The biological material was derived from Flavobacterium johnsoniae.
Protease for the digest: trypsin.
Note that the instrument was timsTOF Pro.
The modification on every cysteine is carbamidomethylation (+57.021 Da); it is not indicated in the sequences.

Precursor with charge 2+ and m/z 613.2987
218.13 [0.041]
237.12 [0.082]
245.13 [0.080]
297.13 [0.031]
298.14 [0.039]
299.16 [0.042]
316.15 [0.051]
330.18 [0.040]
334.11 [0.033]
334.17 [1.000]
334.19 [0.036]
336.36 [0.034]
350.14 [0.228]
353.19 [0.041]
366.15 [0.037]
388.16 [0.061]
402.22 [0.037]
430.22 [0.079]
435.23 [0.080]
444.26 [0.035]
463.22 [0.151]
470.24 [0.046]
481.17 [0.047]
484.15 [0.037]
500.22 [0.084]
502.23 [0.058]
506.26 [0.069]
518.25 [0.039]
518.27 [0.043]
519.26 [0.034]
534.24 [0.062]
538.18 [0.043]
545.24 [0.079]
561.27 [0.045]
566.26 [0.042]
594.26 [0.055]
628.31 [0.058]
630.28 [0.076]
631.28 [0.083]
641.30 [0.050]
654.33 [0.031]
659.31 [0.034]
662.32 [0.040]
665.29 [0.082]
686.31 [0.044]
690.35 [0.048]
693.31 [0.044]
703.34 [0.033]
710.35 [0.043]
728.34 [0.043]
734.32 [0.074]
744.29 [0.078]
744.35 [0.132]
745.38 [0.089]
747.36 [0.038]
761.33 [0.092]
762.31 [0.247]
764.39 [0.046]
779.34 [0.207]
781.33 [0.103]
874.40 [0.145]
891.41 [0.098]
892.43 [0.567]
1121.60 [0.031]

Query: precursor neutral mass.
The value is 1224.583 Da, the product of (m/z − 1.00728) and 2.

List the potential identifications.
FSDLMANLPFA
Est. probability: 99%

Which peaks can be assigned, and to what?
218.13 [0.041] n/a
237.12 [0.082] y2
245.13 [0.080] internal-PF
297.13 [0.031] n/a
298.14 [0.039] n/a
299.16 [0.042] n/a
316.15 [0.051] n/a
330.18 [0.040] n/a
334.11 [0.033] n/a
334.17 [1.000] y3
334.19 [0.036] n/a
336.36 [0.034] n/a
350.14 [0.228] b3
353.19 [0.041] n/a
366.15 [0.037] n/a
388.16 [0.061] n/a
402.22 [0.037] n/a
430.22 [0.079] n/a
435.23 [0.080] a4
444.26 [0.035] n/a
463.22 [0.151] b4
470.24 [0.046] n/a
481.17 [0.047] n/a
484.15 [0.037] n/a
500.22 [0.084] n/a
502.23 [0.058] n/a
506.26 [0.069] n/a
518.25 [0.039] n/a
518.27 [0.043] n/a
519.26 [0.034] n/a
534.24 [0.062] n/a
538.18 [0.043] n/a
545.24 [0.079] n/a
561.27 [0.045] n/a
566.26 [0.042] a5
594.26 [0.055] b5
628.31 [0.058] n/a
630.28 [0.076] n/a
631.28 [0.083] n/a
641.30 [0.050] n/a
654.33 [0.031] n/a
659.31 [0.034] n/a
662.32 [0.040] n/a
665.29 [0.082] b6
686.31 [0.044] n/a
690.35 [0.048] n/a
693.31 [0.044] n/a
703.34 [0.033] n/a
710.35 [0.043] n/a
728.34 [0.043] n/a
734.32 [0.074] n/a
744.29 [0.078] n/a
744.35 [0.132] n/a
745.38 [0.089] n/a
747.36 [0.038] n/a
761.33 [0.092] b7-H2O
762.31 [0.247] b7-NH3
764.39 [0.046] n/a
779.34 [0.207] b7
781.33 [0.103] n/a
874.40 [0.145] b8-H2O
891.41 [0.098] n/a
892.43 [0.567] b8
1121.60 [0.031] n/a